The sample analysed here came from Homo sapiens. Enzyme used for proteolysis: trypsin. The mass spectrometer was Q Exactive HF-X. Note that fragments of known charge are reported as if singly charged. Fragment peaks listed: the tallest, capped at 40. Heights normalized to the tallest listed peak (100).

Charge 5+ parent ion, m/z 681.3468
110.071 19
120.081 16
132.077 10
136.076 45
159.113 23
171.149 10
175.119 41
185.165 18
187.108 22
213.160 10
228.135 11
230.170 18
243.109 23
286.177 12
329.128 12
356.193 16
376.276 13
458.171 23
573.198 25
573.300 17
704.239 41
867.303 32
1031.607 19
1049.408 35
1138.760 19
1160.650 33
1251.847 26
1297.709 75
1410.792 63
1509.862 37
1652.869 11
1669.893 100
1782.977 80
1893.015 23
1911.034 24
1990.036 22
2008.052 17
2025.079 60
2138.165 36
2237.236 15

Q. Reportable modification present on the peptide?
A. Yes; carbamidomethylation on C3, carbamidomethylation on C16 and a TMT 6/10/11-plex tag on K21.

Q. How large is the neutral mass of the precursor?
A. 3401.698 Da, calculated as (m/z − 1.00728) × 5.

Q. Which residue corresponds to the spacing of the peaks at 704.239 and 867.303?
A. The distance between the peaks is 163.064, which fits the residue mass of tyrosine (Y), 163.063.

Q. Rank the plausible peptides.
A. {"MPC[Carbamidomethyl]AEDYLSVVLNQLC[Carbamidomethyl]VLHEK[TMT6plex]TPVSDR": "secure, 99%"}

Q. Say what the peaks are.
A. imm(H) at 110.071 | imm(Y) at 136.076 | int. SV-CO at 159.113 | y1+ at 175.119 | int. VL-CO at 185.165 | int. SV at 187.108 | int. VL at 213.160 | int. LN at 228.135 | tag ion at 230.170 | int. NQ at 243.109 | int. SVV at 286.177 | int. PC[Carbamidomethyl]A at 329.128 | int. LNQ at 356.193 | int. PC[Carbamidomethyl]AE at 458.171 | int. PC[Carbamidomethyl]AED at 573.198 | y5+ at 573.300 | b6+ at 704.239 | b7+ at 867.303 | y7+ at 1031.607 | b9-H2O+ at 1049.408 | y8+ at 1160.650 | y9+ at 1297.709 | y10+ at 1410.792 | y11+ at 1509.862 | y12-NH3+ at 1652.869 | y12+ at 1669.893 | y13+ at 1782.977 | y14-H2O+ at 1893.015 | y14+ at 1911.034 | y15-NH3+ at 2008.052 | y15+ at 2025.079 | y16+ at 2138.165 | y17+ at 2237.236

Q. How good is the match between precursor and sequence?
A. From the calculated m/z, 681.3470, an error of -0.2 ppm follows.

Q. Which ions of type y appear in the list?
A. y1, y5, y7, y8, y9, y10, y11, y12, y13, y14, y15, y16 and y17.

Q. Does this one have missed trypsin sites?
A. 1, on the C-terminal side of K21.

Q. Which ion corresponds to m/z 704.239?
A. For m/z 704.239, the assignment is b6+: the first 6 residues (MPCAED), charge 1+.